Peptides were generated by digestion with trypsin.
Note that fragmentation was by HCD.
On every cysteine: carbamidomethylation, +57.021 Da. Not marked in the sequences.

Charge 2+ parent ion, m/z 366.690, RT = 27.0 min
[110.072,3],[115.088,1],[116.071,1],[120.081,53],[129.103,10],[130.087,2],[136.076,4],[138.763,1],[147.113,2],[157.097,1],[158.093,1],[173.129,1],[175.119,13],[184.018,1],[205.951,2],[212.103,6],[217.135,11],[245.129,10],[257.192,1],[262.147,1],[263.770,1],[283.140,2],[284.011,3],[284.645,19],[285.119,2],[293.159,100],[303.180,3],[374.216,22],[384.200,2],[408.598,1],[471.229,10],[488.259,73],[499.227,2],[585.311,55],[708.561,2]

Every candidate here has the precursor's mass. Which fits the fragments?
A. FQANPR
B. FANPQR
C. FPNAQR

Option: C; peptide: FPNAQR. The b and y ion matches total 3 for A, 4 for B and 7 for C.

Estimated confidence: fairly high, 90%
Peak identities: y(1)+ 175.119 | y(2)+ 303.180 | y(3)+ 374.216 | y(4)+ 488.259 | y(5)+ 585.311 | y(5)++ 293.159 | b(2)+ 245.129 | y(1)-NH3+ 158.093 | y(4)-NH3+ 471.229 | y(5)-NH3++ 284.645 | a(2)+ 217.135 | internal-PN 212.103 | internal-PNA 283.140 | imm. F 120.081